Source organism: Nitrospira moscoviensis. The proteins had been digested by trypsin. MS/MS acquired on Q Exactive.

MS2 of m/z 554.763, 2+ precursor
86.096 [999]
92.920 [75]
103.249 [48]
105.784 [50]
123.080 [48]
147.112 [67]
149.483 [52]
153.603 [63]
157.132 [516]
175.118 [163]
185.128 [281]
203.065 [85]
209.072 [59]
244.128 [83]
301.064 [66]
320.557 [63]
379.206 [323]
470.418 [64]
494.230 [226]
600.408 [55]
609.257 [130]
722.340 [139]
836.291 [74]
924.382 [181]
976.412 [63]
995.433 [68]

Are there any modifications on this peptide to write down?
Yes, the peptide carries deamidation on N7.

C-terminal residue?
The residue is arginine (R).

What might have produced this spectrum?
1) LASDIDN[+0.9840]GFR (99%)

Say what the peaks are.
86.096: immonium L/I; 157.132: a2; 175.118: y1; 185.128: b2; 203.065: internal SD; 379.206: y3; 494.230: y4; 609.257: y5; 722.340: y6; 995.433: y9

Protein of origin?
CHASE3 domain-containing protein (NITMOv2_4532, A0A0K2GJ01), residues 59 to 68.

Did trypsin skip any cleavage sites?
None present.

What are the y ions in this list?
y1, y3, y4, y5, y6 and y9.